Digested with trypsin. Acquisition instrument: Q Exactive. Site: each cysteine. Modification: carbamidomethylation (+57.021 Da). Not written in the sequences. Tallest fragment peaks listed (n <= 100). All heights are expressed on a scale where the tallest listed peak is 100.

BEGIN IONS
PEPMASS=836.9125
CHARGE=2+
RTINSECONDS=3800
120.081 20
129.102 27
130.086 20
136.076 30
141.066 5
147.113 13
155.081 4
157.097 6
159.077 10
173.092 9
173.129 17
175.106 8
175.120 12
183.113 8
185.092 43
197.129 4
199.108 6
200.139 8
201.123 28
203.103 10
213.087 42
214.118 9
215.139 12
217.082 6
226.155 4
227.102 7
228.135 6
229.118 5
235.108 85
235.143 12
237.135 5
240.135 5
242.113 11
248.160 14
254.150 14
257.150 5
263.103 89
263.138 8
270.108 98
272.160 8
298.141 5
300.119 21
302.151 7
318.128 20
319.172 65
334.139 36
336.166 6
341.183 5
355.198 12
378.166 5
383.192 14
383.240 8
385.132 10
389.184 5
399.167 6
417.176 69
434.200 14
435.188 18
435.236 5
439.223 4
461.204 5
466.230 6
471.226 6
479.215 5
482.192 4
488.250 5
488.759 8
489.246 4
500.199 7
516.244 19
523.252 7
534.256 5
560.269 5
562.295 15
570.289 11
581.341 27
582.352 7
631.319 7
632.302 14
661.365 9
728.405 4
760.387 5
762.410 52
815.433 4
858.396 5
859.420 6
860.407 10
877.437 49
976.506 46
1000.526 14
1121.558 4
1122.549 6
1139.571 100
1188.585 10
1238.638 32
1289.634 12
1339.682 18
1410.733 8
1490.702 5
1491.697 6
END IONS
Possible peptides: {"DFATVYVDTVKDSGR": 0.99}
Formula: C73H113N19O26
Calculated monoisotopic mass: 1671.8104 Da
Precursor neutral mass: 1671.810 Da
Order not shown by the fragments: D1-F2, S13-G14
Annotation:
- F immonium, 120.081
- Y immonium, 136.076
- int(AT-H2O), 155.081
- int(AT), 173.092
- int(TV-CO), 173.129
- y1, 175.120
- int(TV-H2O), 183.113
- int(TV), 201.123
- int(DT), 217.082
- a2, 235.108
- int(VY-CO), 235.143
- int(ATV-H2O), 254.150
- b2, 263.103
- int(VY), 263.138
- int(ATV), 272.160
- y3, 319.172
- b3, 334.139
- int(YVD), 378.166
- b4-H2O, 417.176
- y4, 434.200
- b4, 435.188
- y8²⁺, 439.223
- int(YVDT), 479.215
- y9²⁺, 488.759
- b5-H2O, 516.244
- b5, 534.256
- y5, 562.295
- y10²⁺, 570.289
- y6, 661.365
- y7, 762.410
- y8-H2O, 859.420
- y8-NH3, 860.407
- y8, 877.437
- y9, 976.506
- y10-H2O, 1121.558
- y10-NH3, 1122.549
- y10, 1139.571
- y11, 1238.638
- y12, 1339.682
- y13, 1410.733